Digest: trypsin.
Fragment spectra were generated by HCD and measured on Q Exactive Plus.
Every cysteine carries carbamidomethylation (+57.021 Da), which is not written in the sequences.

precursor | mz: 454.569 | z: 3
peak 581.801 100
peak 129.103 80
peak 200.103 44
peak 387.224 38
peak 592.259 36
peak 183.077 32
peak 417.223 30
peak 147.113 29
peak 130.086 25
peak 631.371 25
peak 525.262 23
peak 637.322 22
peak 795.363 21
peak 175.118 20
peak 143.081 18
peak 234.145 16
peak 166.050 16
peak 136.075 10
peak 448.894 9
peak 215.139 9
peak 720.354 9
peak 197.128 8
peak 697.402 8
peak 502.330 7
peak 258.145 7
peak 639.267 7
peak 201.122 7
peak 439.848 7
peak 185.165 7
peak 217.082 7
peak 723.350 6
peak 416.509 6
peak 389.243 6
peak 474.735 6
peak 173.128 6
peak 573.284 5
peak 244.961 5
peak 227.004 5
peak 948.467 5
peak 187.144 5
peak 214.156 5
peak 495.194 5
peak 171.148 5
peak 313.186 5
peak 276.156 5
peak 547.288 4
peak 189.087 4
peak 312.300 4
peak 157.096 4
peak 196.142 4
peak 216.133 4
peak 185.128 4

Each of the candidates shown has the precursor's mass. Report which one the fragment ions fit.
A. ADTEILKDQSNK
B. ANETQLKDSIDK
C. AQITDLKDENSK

C, peptide AQITDLKDENSK. b and y ions matched to peaks: 1 for A, 1 for B and 11 for C.

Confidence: high, 99%
Fragment assignments: y1-H2O (129.103); y1-NH3 (130.086); y1 (147.113); b2-NH3 (183.077); IT-CO internal (187.144); TD-CO internal (189.087); IT-H2O internal (197.128); b2 (200.103); IT internal (215.139); y2-H2O (216.133); TD internal (217.082); y2 (234.145); b3 (313.186); y7^2 (417.223); parent-NH3^3 (448.894); y8^2 (474.735); y9^2 (525.262); y10-NH3^2 (573.284); y10^2 (581.801); y5 (592.259); y11-NH3^2 (637.322); y6 (720.354); y8 (948.467)